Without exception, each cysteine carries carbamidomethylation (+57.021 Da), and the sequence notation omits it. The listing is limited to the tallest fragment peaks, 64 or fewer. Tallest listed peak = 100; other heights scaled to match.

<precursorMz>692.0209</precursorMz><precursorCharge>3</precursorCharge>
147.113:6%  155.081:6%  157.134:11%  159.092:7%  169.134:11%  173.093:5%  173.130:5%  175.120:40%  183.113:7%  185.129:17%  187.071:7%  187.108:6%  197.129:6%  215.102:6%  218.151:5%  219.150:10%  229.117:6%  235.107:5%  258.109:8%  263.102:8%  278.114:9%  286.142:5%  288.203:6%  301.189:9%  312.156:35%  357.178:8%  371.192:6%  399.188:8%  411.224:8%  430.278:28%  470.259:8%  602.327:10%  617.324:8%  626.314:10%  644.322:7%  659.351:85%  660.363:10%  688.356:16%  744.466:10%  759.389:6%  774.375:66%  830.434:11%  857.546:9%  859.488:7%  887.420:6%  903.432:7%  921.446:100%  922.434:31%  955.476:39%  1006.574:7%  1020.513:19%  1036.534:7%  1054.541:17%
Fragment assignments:
157.134	a2+
169.134	PV-CO internal
175.120	y1+
185.129	b2+
187.071	GE internal
187.108	VS internal
197.129	PV internal
215.102	VD internal
229.117	EV internal
235.107	FD-CO internal
258.109	AGE internal
263.102	FD internal
286.142	GEV internal
288.203	y2+
312.156	PVD internal
357.178	AGEV internal
371.192	b4+
399.188	SPVD internal
411.224	PVDV internal
430.278	y4+
470.259	b5+
602.327	y6+
626.314	b7-H2O+
644.322	b7+
659.351	y7+
759.389	y15++
774.375	y8+
903.432	y9-H2O+
921.446	y9+
955.476	b10+
1020.513	y10+
1036.534	b11-H2O+
1054.541	b11+
Hits:
1. IAGEVSSPVDVVFDGGDAALR (prob. 0.99)
Elemental formula: C90H144N24O32
Matched intensity: 77%
Cleavages seen: 14 of 20
Order not fixed by the main ion series: I1-A2, G3-E4, P8-D10, G16-D17

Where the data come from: The sample derives from Microbacterium sp. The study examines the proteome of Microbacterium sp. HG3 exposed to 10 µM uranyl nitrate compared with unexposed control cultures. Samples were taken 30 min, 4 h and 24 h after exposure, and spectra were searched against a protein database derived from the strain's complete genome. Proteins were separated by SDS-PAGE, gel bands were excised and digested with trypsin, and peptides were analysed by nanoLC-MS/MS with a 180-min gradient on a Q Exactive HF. Sample conditions: strain: HG3. enzyme=trypsin. The instrument in this experiment was Q Exactive HF.